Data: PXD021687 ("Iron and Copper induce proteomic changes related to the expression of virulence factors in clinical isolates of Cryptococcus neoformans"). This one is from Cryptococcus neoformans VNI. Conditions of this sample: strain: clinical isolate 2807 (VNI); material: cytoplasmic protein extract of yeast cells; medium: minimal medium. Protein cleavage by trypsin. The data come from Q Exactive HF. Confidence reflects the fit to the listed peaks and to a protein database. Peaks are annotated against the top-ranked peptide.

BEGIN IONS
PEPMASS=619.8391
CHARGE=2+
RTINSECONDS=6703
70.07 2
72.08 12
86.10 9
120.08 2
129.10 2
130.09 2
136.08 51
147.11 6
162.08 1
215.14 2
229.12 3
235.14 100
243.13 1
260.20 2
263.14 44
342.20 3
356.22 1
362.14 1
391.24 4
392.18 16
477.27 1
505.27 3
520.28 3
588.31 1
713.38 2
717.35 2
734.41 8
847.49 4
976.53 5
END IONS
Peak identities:
m/z 72.08: immonium V
m/z 86.10: immonium L/I
m/z 129.10: y1-H2O
m/z 130.09: y1-NH3
m/z 136.08: immonium Y
m/z 147.11: y1
m/z 215.14: int. LT
m/z 229.12: int. VE
m/z 235.14: a2
m/z 243.13: int. EL
m/z 260.20: y2
m/z 263.14: b2
m/z 342.20: int. VEL
m/z 356.22: int. ELL
m/z 362.14: int. TEM
m/z 391.24: y3
m/z 392.18: b3
m/z 477.27: a4
m/z 505.27: b4
m/z 520.28: y4
m/z 734.41: y6
m/z 847.49: y7
m/z 976.53: y8
Best candidate: YVELLTEMLK - near certain
Modified residues: none
Monoisotopic mass: 1237.6628 Da
Error: +0.7 ppm
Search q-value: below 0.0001
Measured neutral mass: 1237.664 Da